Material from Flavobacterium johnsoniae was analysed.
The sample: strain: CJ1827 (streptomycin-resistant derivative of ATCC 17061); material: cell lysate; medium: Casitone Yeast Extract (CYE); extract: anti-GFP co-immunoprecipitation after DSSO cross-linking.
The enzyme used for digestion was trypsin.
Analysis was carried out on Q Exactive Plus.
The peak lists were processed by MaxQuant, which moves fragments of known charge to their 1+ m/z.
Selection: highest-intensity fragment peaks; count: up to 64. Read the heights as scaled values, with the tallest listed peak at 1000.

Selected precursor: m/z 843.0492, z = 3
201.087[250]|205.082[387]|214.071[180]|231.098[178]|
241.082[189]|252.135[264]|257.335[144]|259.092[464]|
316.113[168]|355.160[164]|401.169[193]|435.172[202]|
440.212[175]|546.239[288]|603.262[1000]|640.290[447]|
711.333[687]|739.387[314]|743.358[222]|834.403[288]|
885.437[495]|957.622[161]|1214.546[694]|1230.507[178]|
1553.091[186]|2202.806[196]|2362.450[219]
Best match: GAEKEVEAAEEAPAAEAEAAPATEE[Carbamidomethyl] (prob. 30%); else GAEKEVEAAEEAPAAEAEAAPATE[Carbamidomethyl]E (prob. 10%)
Precursor neutral mass: 2526.126 Da
Ions assigned (top candidate): 603.262 y5+; 1214.546 b12+; 885.437 b9+; 205.082 y1+; 743.358 b7+; 435.172 y3+; 401.169 int(EAAE); 440.212 int(PAAEA); 316.113 y2-H2O+